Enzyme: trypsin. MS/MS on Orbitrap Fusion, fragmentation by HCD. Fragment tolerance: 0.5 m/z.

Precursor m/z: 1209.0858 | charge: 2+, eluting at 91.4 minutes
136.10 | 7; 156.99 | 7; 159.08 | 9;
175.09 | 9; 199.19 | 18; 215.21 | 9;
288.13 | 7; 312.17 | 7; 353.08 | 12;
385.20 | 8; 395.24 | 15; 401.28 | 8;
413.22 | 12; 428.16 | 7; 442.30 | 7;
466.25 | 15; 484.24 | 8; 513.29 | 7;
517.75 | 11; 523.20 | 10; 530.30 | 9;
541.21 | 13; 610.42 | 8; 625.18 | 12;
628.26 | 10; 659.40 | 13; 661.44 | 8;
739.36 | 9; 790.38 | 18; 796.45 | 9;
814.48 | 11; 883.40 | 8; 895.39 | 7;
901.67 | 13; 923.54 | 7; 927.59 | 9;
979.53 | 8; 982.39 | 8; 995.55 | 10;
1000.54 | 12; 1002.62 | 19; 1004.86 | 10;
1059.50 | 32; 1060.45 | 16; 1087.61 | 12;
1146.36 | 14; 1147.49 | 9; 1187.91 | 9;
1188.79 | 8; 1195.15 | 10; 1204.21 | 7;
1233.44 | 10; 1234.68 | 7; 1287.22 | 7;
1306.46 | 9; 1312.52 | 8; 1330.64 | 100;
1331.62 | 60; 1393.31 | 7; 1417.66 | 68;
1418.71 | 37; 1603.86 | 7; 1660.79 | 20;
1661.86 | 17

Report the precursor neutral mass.
With 1.00728 as the proton mass, (m/z − 1.00728) × 2 = 2416.157 Da.

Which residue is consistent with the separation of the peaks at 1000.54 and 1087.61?
Between the peaks lies a gap of 87.07, matching serine (S), for which the residue mass is 87.03.

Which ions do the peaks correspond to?
175.09	y1 +R
288.13	y2 +L
401.28	y3 +L
530.30	y4 +E
659.40	y5 +E
790.38	y6 +M
1002.62	y8 +PD
1059.50	y9 +G
1330.64	y12 +PSS
1417.66	y13 +S
1603.86	y14 +W
1660.79	y15 +G
895.39	y16++ +E
199.19	b2 +VV
312.17	b3 +L
413.22	b4 +T
484.24	b5 +A
541.21	b6 +G
628.26	b7 +S
814.48	b9 +EG
1000.54	b10 +W
1087.61	b11 +S
156.99	y1-H2O
1312.52	y12-H2O
395.24	b4-H2O
466.25	b5-H2O
523.20	b6-H2O
610.42	b7-H2O
739.36	b8-H2O
796.45	b9-H2O
982.39	b10-H2O
385.20	a4
159.08	immonium W
1060.45	y9 13C
1331.62	y12 13C
1418.71	y13 13C
1661.86	y15 13C

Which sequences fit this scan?
VVLTAGSEGWSPSSGPDMEELLR (99%)

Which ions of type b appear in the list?
b2, b3, b4, b5, b6, b7, b9, b10 and b11.